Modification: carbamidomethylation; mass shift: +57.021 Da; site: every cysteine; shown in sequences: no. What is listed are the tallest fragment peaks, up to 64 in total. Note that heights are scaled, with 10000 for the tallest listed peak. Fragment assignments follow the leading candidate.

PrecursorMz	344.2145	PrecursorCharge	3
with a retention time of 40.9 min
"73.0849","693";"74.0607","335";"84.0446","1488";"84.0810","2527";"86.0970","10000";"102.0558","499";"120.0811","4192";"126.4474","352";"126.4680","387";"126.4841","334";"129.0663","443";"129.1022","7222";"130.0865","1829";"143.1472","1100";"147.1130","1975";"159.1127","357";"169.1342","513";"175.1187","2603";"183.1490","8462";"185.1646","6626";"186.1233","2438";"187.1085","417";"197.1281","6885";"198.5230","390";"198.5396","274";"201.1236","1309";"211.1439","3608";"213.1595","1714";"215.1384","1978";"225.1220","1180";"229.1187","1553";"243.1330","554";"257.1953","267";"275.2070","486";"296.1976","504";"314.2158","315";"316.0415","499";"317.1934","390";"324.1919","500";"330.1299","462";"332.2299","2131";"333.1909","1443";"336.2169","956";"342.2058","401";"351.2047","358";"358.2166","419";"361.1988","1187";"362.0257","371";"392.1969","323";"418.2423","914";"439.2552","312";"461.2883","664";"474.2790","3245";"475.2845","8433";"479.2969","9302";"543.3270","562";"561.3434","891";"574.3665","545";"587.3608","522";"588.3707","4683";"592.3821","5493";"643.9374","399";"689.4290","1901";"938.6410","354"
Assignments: {"147.1130": "y1", "74.0607": "y1++", "275.2070": "y2", "332.2299": "y3", "479.2969": "y4", "592.3821": "y5", "689.4290": "y6", "243.1330": "b2", "342.2058": "b3", "439.2552": "b4", "129.1022": "y1-H2O", "130.0865": "y1-NH3", "257.1953": "y2-H2O", "461.2883": "y4-H2O", "225.1220": "b2-H2O", "324.1919": "b3-H2O", "102.0558": "a1", "215.1384": "a2", "333.1909": "int FGK", "543.3270": "int PLFGK", "84.0446": "imm. E-H2O", "84.0810": "imm. K-NH3", "86.0970": "imm. L/I", "120.0811": "imm. F"}
Rank 1: ELVPLFGKK
Conf.: confident, 99%
Could also be: none found
Elemental formula: C50H83N11O12
Theoretical neutral mass: 1029.6223 Da
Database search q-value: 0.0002
Protein: NmrA-like domain-containing protein (SMACR_07672, A0A8S9A211)
Location: 120-128
Species: Sordaria macrospora
Order taken from the database: E1-L2

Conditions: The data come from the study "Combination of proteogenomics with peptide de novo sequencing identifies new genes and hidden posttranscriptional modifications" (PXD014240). The sample comes from Sordaria macrospora. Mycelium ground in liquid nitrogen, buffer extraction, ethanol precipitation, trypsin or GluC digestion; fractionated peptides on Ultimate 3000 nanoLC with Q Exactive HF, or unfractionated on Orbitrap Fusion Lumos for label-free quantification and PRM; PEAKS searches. Sample conditions: strain: R19027 (wild type); genotype: wild type; genome: PRJNA391581; material: mycelium; time: 7 days; medium: BMM liquid medium; method: trypsin digestion, pH 8. The protein sample was treated with trypsin for digestion.